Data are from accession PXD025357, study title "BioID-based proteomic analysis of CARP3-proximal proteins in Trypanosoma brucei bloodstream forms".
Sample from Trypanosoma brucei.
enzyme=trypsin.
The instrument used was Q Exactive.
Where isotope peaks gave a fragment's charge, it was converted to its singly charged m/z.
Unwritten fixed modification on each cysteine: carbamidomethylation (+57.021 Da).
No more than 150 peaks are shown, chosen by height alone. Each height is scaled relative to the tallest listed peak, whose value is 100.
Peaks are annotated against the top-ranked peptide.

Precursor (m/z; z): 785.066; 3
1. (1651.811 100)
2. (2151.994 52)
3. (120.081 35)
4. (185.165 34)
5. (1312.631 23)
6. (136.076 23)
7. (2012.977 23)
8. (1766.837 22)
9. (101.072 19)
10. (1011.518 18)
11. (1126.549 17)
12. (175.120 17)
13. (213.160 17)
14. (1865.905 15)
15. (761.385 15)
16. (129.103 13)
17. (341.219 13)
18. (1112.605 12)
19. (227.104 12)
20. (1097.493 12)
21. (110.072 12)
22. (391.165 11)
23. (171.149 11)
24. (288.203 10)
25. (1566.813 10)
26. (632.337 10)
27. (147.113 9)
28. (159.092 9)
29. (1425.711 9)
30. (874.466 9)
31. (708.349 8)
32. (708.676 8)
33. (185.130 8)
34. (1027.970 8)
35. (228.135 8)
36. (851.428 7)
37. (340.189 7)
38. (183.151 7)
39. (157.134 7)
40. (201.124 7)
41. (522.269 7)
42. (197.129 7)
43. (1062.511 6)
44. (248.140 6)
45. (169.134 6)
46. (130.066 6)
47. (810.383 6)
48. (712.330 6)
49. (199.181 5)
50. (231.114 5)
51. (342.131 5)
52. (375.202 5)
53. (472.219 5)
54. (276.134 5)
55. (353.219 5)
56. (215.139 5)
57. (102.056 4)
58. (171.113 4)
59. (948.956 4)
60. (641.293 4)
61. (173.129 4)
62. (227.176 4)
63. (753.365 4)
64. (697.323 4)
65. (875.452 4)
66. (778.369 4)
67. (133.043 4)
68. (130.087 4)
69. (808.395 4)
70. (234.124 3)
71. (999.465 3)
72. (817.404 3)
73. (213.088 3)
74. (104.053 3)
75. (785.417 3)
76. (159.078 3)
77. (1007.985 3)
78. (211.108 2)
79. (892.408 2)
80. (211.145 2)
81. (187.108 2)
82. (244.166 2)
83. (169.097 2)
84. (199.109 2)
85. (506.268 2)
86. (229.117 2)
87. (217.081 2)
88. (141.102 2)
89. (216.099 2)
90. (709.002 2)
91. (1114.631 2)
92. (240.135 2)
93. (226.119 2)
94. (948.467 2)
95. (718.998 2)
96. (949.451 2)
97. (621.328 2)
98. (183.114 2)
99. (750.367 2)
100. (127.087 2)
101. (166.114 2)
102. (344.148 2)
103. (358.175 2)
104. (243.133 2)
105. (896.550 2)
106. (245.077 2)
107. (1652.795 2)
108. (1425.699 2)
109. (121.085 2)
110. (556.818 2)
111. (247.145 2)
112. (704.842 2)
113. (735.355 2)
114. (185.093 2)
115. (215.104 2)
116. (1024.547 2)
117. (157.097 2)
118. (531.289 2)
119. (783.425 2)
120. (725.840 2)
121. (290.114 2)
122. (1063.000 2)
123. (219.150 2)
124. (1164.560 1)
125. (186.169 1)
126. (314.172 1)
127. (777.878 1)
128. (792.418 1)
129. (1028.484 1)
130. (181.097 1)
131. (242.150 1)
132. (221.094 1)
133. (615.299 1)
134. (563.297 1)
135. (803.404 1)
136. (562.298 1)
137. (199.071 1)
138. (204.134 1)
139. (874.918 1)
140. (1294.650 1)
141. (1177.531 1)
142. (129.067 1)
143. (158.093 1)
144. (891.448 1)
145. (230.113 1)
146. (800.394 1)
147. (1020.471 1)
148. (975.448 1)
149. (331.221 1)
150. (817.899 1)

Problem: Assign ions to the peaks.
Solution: 175.120 (y1 +R), 288.203 (y2 +I), 531.289 (y4 +NE), 632.337 (y5 +T), 761.385 (y6 +E), 874.466 (y7 +L), 1011.518 (y8 +H), 506.268 (y8 2+), 1126.549 (y9 +D), 1312.631 (y10 +W), 1425.711 (y11 +L), 777.878 (y12 2+ +E), 1651.811 (y13 +P), 1766.837 (y14 +D), 1865.905 (y15 +V), 2012.977 (y16 +F), 213.160 (b2 +IV), 341.219 (b3 +Q), 158.093 (y1-NH3), 704.842 (y11-NH3 2+), 817.404 (y13-H2O 2+), 874.918 (y14-H2O 2+), 1062.511 (y17-NH3 2+), 185.165 (a2), 185.093 (int. DP-CO), 187.108 (int. VD-CO), 199.109 (int. PE-CO), 213.088 (int. DP), 215.104 (int. VD), 215.139 (int. EL-CO), 216.099 (int. TN), 219.150 (int. FV-CO), 227.104 (int. PE), 228.135 (int. VQ), 243.133 (int. EL), 247.145 (int. FV), 248.140 (int. QF-CO), 276.134 (int. QF), 340.189 (int. PEL), 342.131 (int. DPE), 375.202 (int. VQF), 641.293 (int. PELWD), 101.072 (immonium Q), 102.056 (immonium E), 110.072 (immonium H), 120.081 (immonium F), 159.092 (immonium W), 121.085 (immonium F isotope), 186.169 (a2 isotope), 817.899 (y13-H2O 2+ isotope)

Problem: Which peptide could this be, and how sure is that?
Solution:
1. IVQFVDPELWDHLETNEIR [99%]

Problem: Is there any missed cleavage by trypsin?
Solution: No, none.

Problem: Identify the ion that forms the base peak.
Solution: Peak at m/z 1651.811, assigned y13: the last 13 residues (PELWDHLETNEIR), charge 1+.

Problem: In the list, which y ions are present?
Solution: y1, y2, y4, y5, y6, y7, y8, y9, y10, y11, y12, y13, y14, y15 and y16.

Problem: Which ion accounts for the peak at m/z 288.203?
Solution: It is y2 at m/z 288.203: the last 2 residues (IR), charge 1+.